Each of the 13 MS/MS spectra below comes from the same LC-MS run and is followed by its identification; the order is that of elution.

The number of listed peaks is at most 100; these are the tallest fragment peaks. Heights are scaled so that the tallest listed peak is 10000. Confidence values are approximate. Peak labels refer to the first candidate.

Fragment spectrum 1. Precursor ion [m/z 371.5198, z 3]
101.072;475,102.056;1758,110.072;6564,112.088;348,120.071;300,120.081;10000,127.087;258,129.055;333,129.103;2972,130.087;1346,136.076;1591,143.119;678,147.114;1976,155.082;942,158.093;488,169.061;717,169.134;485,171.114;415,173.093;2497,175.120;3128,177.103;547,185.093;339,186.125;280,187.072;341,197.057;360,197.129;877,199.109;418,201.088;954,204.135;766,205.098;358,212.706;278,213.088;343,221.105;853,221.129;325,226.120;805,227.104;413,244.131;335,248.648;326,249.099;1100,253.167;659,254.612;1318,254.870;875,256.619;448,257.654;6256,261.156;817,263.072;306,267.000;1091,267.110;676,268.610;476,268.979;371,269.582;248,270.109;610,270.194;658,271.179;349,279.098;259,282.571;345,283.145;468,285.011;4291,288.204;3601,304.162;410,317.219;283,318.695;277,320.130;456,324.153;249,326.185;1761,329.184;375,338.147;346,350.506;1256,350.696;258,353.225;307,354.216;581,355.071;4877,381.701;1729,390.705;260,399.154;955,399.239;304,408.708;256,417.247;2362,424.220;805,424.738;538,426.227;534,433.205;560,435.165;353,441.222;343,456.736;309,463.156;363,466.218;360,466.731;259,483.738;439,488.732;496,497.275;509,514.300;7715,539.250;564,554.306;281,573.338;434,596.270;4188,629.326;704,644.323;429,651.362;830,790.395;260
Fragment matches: 102.056 (imm(E)), 110.072 (imm(H)), 129.103 (y1-18), 130.087 (y1-17), 147.114 (y1), 173.093 (a2), 186.125 (y2-18), 201.088 (b2), 204.135 (y2), 317.219 (y3), 318.695 (y6-64(2+)), 350.696 (y6(2+)), 424.738 (y8-64(2+)), 456.736 (y8(2+))
Sequence: AEPDHM[+15.9949]VLGK (prob. 90%)
Modified residues: oxidation on M6 | Mass error: +3.9 ppm | Cleavages seen: 5 of 9 | Species: Homo sapiens

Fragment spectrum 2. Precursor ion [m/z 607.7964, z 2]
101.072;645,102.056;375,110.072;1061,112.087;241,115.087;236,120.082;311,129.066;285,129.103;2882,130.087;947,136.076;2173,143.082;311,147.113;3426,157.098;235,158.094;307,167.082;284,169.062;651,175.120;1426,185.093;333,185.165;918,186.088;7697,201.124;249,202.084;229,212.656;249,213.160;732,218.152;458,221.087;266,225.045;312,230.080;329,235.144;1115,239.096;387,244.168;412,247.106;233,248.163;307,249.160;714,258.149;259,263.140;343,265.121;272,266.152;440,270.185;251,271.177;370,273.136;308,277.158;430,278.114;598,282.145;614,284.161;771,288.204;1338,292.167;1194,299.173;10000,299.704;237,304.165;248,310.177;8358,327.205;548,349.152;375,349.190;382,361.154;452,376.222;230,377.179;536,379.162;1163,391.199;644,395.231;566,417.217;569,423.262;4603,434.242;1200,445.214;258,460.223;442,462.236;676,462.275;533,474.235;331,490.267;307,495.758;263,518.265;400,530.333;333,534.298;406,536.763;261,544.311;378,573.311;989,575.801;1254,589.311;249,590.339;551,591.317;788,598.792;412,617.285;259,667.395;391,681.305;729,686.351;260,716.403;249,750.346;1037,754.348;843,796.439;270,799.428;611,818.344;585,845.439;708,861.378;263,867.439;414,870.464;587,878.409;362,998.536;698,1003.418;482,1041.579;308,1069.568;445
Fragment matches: 102.056 (imm(E)), 110.072 (imm(H)), 112.087 (imm(R-17)), 115.087 (a2), 143.082 (b2), 158.094 (y1-17), 175.120 (y1), 304.165 (y2), 530.333 (y4), 536.763 (y8(2+)), 575.801 (p-64(2+)), 598.792 (p-18(2+)), 667.395 (y5), 796.439 (y6)
Sequence: AAEM[+15.9949]EHLLER (prob. 90%)
Modified residues: oxidation on M4 | Mass error: +1.7 ppm | Cleavages seen: 6 of 9 | Species: Homo sapiens

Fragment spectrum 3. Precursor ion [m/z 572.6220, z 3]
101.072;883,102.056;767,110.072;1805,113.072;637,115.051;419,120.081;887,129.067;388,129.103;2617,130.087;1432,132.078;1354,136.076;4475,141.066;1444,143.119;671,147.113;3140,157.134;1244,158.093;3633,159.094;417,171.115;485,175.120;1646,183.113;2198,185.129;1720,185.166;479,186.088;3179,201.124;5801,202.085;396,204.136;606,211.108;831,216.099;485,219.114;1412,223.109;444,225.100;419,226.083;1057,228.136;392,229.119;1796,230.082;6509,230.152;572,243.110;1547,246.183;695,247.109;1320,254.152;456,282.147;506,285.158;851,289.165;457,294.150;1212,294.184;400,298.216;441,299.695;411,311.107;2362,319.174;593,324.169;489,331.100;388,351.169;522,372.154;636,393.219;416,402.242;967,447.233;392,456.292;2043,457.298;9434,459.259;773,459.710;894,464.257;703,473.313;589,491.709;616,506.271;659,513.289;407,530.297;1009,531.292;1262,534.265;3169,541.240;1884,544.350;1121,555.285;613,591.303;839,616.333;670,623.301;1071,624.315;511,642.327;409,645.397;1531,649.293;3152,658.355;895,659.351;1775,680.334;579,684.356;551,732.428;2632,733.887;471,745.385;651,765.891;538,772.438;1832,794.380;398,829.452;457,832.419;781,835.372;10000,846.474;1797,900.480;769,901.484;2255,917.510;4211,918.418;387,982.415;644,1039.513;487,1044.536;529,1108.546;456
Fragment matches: 102.056 (imm(E)), 110.072 (imm(H)), 129.103 (y1-18), 130.087 (y1-17), 147.113 (y1), 158.093 (a2), 186.088 (b2), 230.152 (y2-64), 285.158 (b3), 294.150 (y2), 393.219 (y3), 447.233 (y4-17), 464.257 (y4), 591.303 (b6-17), 616.333 (y6-64), 623.301 (y11(2+)), 680.334 (y6), 733.887 (y14-64(2+)), 765.891 (y14(2+)), 794.380 (y7), 1044.536 (y10-64), 1108.546 (y10)
Sequence: NAVSVHSNLNSEAVM[+15.9949]K (prob. 90%)
Modified residues: oxidation on M15 | Mass error: +7.8 ppm | Cleavages seen: 10 of 15 | Species: Homo sapiens
Apparently also in the isolation window: EVANSTANLVK (2+, m/z 573.31): 229.119 (b2), 246.183 (y2), 473.313 (y4), 544.350 (y5), 645.397 (y6), 732.428 (y7), 846.474 (y8), 917.510 (y9)

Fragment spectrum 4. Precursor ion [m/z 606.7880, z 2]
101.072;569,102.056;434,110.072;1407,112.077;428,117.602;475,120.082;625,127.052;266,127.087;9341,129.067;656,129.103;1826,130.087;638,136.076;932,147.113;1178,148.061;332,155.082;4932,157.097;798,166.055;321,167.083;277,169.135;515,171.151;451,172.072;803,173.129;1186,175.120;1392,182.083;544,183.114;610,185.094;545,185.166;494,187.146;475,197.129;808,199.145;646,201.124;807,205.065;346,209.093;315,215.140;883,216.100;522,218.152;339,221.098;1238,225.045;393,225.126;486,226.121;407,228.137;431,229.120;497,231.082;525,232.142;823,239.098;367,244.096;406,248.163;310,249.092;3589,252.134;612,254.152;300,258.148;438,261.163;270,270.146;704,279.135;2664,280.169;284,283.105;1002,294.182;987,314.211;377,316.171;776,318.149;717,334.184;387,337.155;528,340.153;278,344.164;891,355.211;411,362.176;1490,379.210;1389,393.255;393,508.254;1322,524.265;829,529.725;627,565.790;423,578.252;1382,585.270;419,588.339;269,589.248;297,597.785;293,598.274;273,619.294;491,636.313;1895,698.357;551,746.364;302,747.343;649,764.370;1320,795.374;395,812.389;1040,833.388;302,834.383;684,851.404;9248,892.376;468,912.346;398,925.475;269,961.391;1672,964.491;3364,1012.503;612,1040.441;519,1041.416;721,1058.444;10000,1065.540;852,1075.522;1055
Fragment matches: 101.072 (imm(Q)), 102.056 (imm(E)), 120.082 (imm(F)), 175.120 (y1), 185.094 (b2-64), 221.098 (a2), 231.082 (b2-18), 232.142 (y2), 249.092 (b2), 334.184 (a3), 344.164 (b3-18), 362.176 (b3), 379.210 (y3), 508.254 (y4), 524.265 (y9-18(2+)), 597.785 (p-18(2+)), 598.274 (p-17(2+)), 636.313 (y5), 746.364 (y6-18), 747.343 (y6-17), 764.370 (y6), 833.388 (y7-18), 834.383 (y7-17), 851.404 (y7), 964.491 (y8), 1065.540 (y9)
Sequence: M[+15.9949]TISQQEFGR (prob. 99%)
Modified residues: oxidation on M1 | Mass error: +0.8 ppm | Cleavages seen: 9 of 9 | Species: Homo sapiens
Apparently also in the isolation window: LSSLNLDDHAK (2+, m/z 606.82): 147.113 (y1), 201.124 (b2), 218.152 (y2), 355.211 (y3), 585.270 (y5), 812.389 (y7), 925.475 (y8)

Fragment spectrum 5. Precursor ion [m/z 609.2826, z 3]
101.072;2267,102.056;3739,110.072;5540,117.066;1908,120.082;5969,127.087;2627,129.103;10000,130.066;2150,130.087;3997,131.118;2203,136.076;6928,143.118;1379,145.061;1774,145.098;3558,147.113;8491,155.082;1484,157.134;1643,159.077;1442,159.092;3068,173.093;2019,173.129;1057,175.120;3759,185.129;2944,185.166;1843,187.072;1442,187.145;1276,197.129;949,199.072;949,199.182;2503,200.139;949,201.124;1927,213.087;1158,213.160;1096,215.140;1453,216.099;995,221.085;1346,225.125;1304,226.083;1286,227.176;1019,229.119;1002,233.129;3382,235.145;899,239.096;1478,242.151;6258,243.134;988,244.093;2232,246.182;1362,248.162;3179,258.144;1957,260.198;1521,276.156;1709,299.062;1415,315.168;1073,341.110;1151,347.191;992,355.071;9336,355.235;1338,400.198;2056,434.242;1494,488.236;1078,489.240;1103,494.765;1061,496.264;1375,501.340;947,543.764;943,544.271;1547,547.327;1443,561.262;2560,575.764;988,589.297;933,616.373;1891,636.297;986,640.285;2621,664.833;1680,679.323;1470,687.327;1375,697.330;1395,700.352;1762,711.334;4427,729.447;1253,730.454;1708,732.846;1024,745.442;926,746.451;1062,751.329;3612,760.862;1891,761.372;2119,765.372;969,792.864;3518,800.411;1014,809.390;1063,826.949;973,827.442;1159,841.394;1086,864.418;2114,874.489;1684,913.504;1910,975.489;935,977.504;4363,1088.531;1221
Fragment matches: 101.072 (imm(Q)), 102.056 (imm(E)), 110.072 (imm(H)), 117.066 (a2), 120.082 (imm(F)), 129.103 (y1-18), 130.087 (y1-17), 136.076 (imm(Y)), 145.061 (b2), 147.113 (y1), 159.092 (imm(W)), 248.162 (y2), 434.242 (y3), 547.327 (y4), 561.262 (y13(3+)), 711.334 (y11(2+)), 760.862 (y12-64(2+)), 792.864 (y12(2+)), 809.390 (y13-64(2+)), 841.394 (y13(2+))
Sequence: SGPYGFHEM[+15.9949]QELWTK (prob. 99%)
Modified residues: oxidation on M9 | Mass error: +6.5 ppm | Cleavages seen: 7 of 14 | Species: Homo sapiens

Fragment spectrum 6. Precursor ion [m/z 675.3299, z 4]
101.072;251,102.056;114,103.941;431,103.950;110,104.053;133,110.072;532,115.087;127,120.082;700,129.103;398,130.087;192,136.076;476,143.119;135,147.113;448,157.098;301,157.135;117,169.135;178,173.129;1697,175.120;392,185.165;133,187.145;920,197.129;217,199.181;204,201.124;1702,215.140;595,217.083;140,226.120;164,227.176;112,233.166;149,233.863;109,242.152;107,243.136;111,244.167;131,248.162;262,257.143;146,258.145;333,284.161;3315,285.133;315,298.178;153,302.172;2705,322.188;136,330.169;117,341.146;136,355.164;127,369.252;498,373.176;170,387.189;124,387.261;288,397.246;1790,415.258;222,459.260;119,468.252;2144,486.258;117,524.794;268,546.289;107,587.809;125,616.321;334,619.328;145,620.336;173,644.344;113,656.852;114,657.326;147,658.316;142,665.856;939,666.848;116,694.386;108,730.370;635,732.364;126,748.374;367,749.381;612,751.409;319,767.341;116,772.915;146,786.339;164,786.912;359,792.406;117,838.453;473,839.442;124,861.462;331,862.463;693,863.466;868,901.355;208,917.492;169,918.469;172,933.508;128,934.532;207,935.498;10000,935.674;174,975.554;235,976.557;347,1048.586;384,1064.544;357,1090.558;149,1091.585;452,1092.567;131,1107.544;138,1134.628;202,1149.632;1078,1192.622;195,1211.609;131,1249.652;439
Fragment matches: 101.072 (imm(Q)), 102.056 (imm(E)), 104.053 (imm(M)), 110.072 (imm(H)), 120.082 (imm(F)), 129.103 (y1-18), 130.087 (y1-17), 147.113 (y1), 644.344 (b12(2+)), 730.370 (b14(2+)), 786.339 (y6), 786.912 (b15(2+)), 901.355 (y7)
Sequence: TANSHLSNLVLHGDIPQDFEM[+15.9949]ESK (prob. 90%)
Modified residues: oxidation on M21 | Mass error: +7.4 ppm | Cleavages seen: 6 of 23 | Species: Homo sapiens
Apparently also in the isolation window: VGTDLLEEEITK (2+, m/z 673.86): 157.098 (b2), 248.162 (y2), 258.145 (b3), 486.258 (b5), 619.328 (y5), 748.374 (y6), 861.462 (y7)

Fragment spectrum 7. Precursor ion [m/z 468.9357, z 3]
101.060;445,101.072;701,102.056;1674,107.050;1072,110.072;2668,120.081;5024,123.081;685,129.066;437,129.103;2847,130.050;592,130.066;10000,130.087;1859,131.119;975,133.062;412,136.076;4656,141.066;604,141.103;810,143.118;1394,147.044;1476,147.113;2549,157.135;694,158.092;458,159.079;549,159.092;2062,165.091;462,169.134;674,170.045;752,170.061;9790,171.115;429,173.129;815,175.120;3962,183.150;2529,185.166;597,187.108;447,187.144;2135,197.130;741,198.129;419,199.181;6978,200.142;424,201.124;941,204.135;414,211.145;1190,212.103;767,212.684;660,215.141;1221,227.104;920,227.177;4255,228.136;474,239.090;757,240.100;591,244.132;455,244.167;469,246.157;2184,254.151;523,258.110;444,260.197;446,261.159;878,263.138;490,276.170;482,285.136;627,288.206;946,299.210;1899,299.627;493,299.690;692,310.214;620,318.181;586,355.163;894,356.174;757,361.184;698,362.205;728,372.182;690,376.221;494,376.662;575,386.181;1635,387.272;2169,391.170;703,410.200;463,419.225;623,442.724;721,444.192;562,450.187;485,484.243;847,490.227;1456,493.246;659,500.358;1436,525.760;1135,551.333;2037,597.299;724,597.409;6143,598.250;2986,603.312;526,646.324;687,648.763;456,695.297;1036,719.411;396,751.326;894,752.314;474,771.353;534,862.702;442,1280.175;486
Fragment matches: 101.072 (imm(Q)), 102.056 (imm(E)), 158.092 (y1-17), 175.120 (y1), 212.103 (b2), 288.206 (y2), 299.210 (y5(2+)), 387.272 (y3), 500.358 (y4), 597.409 (y5), 598.250 (b5), 695.297 (b6)
Sequence: NPEQEPIPIVLR (prob. 99%)
Modified residues: none | Mass error: +5.7 ppm | Cleavages seen: 8 of 11 | Species: Homo sapiens

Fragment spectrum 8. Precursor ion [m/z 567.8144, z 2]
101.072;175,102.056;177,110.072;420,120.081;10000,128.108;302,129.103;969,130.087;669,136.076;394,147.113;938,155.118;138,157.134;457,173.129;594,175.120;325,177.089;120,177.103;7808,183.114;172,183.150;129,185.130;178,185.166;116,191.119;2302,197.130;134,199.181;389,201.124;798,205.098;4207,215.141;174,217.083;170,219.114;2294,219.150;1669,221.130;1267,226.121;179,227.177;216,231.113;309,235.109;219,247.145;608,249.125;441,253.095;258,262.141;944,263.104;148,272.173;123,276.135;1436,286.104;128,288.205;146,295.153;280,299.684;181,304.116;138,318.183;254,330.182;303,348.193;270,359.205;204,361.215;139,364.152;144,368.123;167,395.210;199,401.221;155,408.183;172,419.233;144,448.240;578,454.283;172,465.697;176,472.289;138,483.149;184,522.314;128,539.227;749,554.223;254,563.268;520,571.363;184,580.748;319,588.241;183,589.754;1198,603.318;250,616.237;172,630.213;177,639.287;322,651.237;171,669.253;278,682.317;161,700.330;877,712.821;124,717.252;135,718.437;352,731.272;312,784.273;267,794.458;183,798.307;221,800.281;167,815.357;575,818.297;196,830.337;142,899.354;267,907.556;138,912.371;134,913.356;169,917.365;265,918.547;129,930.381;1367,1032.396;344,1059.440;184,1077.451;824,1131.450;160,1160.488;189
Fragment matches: 120.081 (imm(F)), 175.120 (y1), 217.083 (b2), 286.104 (b3-18), 304.116 (b3), 330.182 (internal-SLF-18), 348.193 (internal-SLF), 359.205 (y3), 454.283 (y4-18), 472.289 (y4), 571.363 (y5), 918.547 (y8)
Sequence: TDSLFVLPSR (prob. 99%)
Modified residues: none | Mass error: +5.4 ppm | Cleavages seen: 6 of 9 | Species: Homo sapiens
Apparently also in the isolation window: GFAFVTFDDHDSVDK (3+, m/z 567.26): 147.113 (y1), 205.098 (b2), 262.141 (y2), 276.135 (b3), 448.240 (y4), 563.268 (y5), 700.330 (y6), 815.357 (y7), 930.381 (y8), 1077.451 (y9)

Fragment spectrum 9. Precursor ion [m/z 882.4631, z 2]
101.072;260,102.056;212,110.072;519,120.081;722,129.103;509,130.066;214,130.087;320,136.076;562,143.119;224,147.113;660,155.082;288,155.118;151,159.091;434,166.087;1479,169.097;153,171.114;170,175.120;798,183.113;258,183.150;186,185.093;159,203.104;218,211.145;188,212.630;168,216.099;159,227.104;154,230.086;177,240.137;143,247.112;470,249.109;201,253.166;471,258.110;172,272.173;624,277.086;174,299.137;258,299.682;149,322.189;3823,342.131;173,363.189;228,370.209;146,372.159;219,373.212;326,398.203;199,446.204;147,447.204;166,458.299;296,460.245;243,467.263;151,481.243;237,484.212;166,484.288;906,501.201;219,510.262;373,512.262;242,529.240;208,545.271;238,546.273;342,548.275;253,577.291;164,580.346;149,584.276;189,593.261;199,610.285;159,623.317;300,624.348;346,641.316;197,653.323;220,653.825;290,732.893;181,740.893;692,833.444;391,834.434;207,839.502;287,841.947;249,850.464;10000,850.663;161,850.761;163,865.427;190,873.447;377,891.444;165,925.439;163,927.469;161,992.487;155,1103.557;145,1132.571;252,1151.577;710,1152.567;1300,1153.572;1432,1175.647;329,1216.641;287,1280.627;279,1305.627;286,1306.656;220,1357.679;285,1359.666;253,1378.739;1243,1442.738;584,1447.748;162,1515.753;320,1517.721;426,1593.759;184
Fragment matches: 101.072 (imm(Q)), 102.056 (imm(E)), 120.081 (imm(F)), 175.120 (y1), 253.166 (b2-17), 322.189 (y2), 467.263 (b4-17), 484.288 (b4), 580.346 (b5-17), 584.276 (y9(2+)), 839.502 (b7), 850.464 (p-64(2+)), 873.447 (p-18(2+)), 1103.557 (y9-64), 1216.641 (y10-64), 1280.627 (y10), 1378.739 (b12-64), 1442.738 (b12)
Sequence: IRVDIIENQVM[+15.9949]DFR (prob. 90%)
Modified residues: oxidation on M11 | Mass error: +4.6 ppm | Cleavages seen: 5 of 13 | Species: Homo sapiens

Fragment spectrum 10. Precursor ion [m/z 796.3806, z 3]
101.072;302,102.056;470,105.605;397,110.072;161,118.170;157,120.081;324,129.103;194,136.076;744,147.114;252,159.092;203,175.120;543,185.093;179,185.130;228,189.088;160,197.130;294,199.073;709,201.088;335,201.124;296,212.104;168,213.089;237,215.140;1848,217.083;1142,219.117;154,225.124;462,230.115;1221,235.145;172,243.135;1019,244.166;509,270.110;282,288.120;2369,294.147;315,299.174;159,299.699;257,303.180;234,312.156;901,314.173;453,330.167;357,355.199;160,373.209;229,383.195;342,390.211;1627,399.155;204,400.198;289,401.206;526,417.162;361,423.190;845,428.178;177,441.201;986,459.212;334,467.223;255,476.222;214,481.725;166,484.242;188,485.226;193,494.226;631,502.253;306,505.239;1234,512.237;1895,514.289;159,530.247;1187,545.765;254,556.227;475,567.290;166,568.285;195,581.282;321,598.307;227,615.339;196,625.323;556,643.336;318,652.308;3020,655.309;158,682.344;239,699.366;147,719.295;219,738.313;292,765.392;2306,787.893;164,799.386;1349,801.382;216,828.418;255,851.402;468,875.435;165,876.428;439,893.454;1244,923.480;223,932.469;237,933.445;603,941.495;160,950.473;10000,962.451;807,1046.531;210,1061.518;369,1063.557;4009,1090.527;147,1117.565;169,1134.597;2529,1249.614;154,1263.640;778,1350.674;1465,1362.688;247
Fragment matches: 102.056 (imm(E)), 120.081 (imm(F)), 129.103 (y1-18), 136.076 (imm(Y)), 147.114 (y1), 185.093 (a2), 212.104 (internal-GTA-18), 213.089 (b2), 230.115 (internal-GTA), 244.166 (y2), 355.199 (y3-18), 373.209 (y3), 400.198 (y7(2+)), 428.178 (b4), 481.725 (y8(2+)), 556.227 (internal-PEEAE), 738.313 (b6), 799.386 (y7), 851.402 (b7), 932.469 (b8-18), 933.445 (b8-17), 950.473 (b8), 962.451 (y8), 1061.518 (y9), 1090.527 (b10-18)
Sequence: DPNTYFIVGTAM[+15.9949]VYPEEAEPK (prob. 90%) or DPNTYFIVGTAM[+15.9949]VYPEAEEPK (prob. 5%)
Modified residues: oxidation on M12 | Mass error: +6.7 ppm | Cleavages seen: 11 of 20 | Species: Homo sapiens
Apparently also in the isolation window: ELSEALGQIFDSQR (2+, m/z 796.91): 175.120 (y1), 243.135 (b2), 303.180 (y2), 330.167 (b3), 390.211 (y3), 459.212 (b4), 505.239 (y4), 530.247 (b5), 643.336 (b6), 652.308 (y5), 765.392 (y6), 828.418 (b8), 893.454 (y7), 941.495 (b9), 1063.557 (y9), 1134.597 (y10), 1263.640 (y11), 1350.674 (y12)

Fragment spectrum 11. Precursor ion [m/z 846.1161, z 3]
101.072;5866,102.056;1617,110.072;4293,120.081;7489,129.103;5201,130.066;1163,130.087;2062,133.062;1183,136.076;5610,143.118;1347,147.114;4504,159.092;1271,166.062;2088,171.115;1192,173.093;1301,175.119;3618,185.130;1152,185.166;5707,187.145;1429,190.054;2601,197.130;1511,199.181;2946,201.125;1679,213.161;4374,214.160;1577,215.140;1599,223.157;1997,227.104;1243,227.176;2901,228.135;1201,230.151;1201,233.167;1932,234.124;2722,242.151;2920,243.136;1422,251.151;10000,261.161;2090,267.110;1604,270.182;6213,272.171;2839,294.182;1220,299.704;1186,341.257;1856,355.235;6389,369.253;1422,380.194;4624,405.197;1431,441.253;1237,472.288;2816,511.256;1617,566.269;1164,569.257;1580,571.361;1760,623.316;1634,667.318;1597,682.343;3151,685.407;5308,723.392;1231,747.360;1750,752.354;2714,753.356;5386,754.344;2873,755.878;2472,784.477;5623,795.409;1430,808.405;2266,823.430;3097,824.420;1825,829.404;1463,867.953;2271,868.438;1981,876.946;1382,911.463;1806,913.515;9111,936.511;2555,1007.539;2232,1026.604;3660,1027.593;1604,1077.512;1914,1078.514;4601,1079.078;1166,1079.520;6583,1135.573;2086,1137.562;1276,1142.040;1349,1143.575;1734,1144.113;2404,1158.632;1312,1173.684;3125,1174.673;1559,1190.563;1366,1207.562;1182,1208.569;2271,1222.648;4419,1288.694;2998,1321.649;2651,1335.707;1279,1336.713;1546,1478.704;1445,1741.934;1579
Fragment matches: 102.056 (imm(E)), 110.072 (imm(H)), 120.081 (imm(F)), 159.092 (imm(W)), 175.119 (y1), 223.157 (a2), 228.135 (y4-17(2+)), 251.151 (b2), 272.171 (y2), 380.194 (b3), 472.288 (y4), 511.256 (b8(2+)), 566.269 (b4), 569.257 (internal-PENLD), 571.361 (y5), 667.318 (b5), 682.343 (b11(2+)), 685.407 (y6), 747.360 (b12-17(2+)), 755.878 (b12(2+)), 784.477 (y7), 795.409 (b6), 868.438 (b14-17(2+)), 876.946 (b14(2+)), 913.515 (y8), 1026.604 (y9), 1079.078 (y18(2+)), 1135.573 (b9), 1143.575 (y19(2+)), 1173.684 (y10), 1288.694 (y11), 1741.934 (y15)
Sequence: LHEWTKPENLDFIEVNVSLPR (prob. 99%)
Modified residues: none | Mass error: +5.6 ppm | Cleavages seen: 17 of 20 | Species: Homo sapiens

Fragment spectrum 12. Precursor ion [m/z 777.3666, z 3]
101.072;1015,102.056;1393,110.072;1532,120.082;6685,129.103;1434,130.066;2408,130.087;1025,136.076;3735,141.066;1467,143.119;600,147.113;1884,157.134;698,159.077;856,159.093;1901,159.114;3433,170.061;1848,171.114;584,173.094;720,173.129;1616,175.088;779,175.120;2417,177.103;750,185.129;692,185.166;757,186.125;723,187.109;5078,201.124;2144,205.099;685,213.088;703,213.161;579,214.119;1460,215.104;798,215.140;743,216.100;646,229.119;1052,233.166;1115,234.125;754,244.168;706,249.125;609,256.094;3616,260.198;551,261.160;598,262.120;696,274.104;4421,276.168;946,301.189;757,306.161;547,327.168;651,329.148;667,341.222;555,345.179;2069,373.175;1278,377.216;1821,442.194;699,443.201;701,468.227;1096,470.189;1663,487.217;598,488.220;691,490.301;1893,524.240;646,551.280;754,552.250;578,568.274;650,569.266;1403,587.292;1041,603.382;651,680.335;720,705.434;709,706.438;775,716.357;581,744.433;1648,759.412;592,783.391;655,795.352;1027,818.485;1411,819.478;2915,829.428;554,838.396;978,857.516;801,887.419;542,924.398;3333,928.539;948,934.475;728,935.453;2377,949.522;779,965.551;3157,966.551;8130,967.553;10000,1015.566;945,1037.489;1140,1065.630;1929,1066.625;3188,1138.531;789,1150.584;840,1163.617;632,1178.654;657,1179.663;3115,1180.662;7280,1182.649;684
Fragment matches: 102.056 (imm(E)), 129.103 (y1-18), 130.087 (y1-17), 136.076 (imm(Y)), 147.113 (y1), 159.114 (a2), 187.109 (b2), 244.168 (y2), 301.189 (y3), 551.280 (y5), 680.335 (y6), 716.357 (b7), 795.352 (y7), 829.428 (b8), 924.398 (y8), 1037.489 (y9), 1138.531 (y10)
Sequence: SVVDSLDIESM[+15.9949]TIEDEYSGPK (prob. 99%)
Modified residues: oxidation on M11 | Mass error: +11.2 ppm | Cleavages seen: 12 of 20 | Species: Homo sapiens
Apparently also in the isolation window: GTDVNVFNTILTTR (2+, m/z 775.92): 159.077 (b2), 175.120 (y1), 274.104 (b3), 276.168 (y2), 373.175 (b4), 377.216 (y3), 487.217 (b5), 490.301 (y4), 603.382 (y5), 965.551 (y8), 1178.654 (y10)

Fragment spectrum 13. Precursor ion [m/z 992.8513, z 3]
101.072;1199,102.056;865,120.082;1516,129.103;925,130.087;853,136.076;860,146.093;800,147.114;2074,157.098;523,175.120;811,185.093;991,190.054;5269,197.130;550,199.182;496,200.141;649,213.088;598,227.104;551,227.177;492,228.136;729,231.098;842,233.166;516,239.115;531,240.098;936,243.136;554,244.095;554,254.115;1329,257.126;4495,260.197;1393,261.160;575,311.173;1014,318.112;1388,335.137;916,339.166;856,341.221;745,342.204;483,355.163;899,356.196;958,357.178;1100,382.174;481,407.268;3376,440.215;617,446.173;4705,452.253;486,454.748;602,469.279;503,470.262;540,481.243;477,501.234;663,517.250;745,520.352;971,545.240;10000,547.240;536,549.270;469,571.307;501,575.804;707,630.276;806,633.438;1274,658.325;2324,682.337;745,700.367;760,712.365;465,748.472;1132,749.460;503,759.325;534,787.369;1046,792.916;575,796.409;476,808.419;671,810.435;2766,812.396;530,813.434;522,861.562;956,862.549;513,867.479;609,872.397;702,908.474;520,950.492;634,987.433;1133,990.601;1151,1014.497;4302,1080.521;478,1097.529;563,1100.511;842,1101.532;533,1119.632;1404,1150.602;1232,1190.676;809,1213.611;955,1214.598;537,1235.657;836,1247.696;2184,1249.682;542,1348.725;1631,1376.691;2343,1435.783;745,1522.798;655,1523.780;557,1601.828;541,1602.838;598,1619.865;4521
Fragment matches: 101.072 (imm(Q)), 102.056 (imm(E)), 120.082 (imm(F)), 129.103 (y1-18), 130.087 (y1-17), 147.114 (y1), 157.098 (internal-PS-28), 185.093 (internal-PS), 190.054 (b1), 199.182 (internal-LI-28), 200.141 (internal-QV-28), 213.088 (internal-TE-18), 227.177 (internal-LI), 228.136 (internal-QV), 231.098 (internal-TE), 233.166 (internal-IF-28), 243.136 (internal-LE), 244.095 (internal-EN), 254.115 (b2-64), 257.126 (internal-QQ), 260.197 (y2), 261.160 (internal-IF), 318.112 (b2), 339.166 (internal-LEN-18), 341.221 (internal-QVL), 342.204 (internal-VLE), 356.196 (internal-QQV), 357.178 (internal-LEN), 382.174 (b3-64), 407.268 (y3), 446.173 (b3), 469.279 (internal-QQVL), 470.262 (internal-QVLE), 481.243 (b4-64), 501.234 (internal-PSSTGA), 517.250 (a4), 520.352 (y4), 545.240 (b4), 633.438 (y5), 658.325 (b5), 748.472 (y6), 787.369 (b6), 810.435 (y15(2+)), 990.601 (y8), 1014.497 (b8), 1097.529 (b9-18), 1119.632 (y9), 1190.676 (y10), 1247.696 (y11), 1348.725 (y12), 1435.783 (y13), 1522.798 (y14), 1601.828 (y15-18), 1602.838 (y15-17), 1619.865 (y15)
Sequence: [+42.0106]-M[+15.9949]QQVLENLTELPSSTGAEEIDLIFLK (prob. 99%)
Modified residues: acetylation on the N-terminus and oxidation on M1 | Mass error: +9.1 ppm | Cleavages seen: 21 of 25 | Species: Homo sapiens

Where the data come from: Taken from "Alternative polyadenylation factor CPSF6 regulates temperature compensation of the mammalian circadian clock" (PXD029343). Material from Homo sapiens was analysed. Experimental condition: strain: U-2 OS; material: cells. Proteolytic enzyme: trypsin. Setup: Q Exactive HF, HCD.